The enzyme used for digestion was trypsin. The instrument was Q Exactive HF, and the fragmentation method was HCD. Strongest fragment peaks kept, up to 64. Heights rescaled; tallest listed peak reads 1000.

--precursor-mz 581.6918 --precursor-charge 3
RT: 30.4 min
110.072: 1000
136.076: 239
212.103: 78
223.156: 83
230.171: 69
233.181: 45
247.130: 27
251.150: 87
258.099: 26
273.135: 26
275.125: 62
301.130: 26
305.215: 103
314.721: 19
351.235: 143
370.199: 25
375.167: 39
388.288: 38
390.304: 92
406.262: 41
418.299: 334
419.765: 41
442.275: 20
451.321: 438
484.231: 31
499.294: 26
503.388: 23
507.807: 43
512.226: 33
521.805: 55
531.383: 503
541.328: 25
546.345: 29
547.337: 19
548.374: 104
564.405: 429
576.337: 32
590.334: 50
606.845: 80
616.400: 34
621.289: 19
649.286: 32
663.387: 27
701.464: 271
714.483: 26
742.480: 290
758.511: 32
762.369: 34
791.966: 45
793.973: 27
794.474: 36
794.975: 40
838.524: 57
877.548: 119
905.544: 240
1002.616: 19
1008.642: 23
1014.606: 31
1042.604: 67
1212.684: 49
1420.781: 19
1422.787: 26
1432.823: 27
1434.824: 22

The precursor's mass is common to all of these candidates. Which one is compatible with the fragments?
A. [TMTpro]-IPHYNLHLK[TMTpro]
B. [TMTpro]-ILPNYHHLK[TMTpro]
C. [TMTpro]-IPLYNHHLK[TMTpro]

Selected: B, [TMTpro]-ILPNYHHLK[TMTpro]. Matched b and y fragment ions: 9 for A, 16 for B and 12 for C.

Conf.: 0.99
Annotation:
y1	451.321
y2	564.405
y3	701.464
y3^2+	351.235
y4	838.524
y4^2+	419.765
y7	1212.684
y7^2+	606.845
y8^2+	663.387
b1	418.299
b2	531.383
b4	742.480
b5	905.544
b6	1042.604
b6^2+	521.805
b7^2+	590.334
a1	390.304
a2	503.388
a4	714.483
a5	877.548
a6	1014.606
PN internal	212.103
HL-CO internal	223.156
HH-CO internal	247.130
HL internal	251.150
YH-CO internal	273.135
HH internal	275.125
YH internal	301.130
PNY internal	375.167
PNYH internal	512.226
PNYHH internal	649.286
PNYHHL internal	762.369
immonium H	110.072
immonium Y	136.076
tag ion	305.215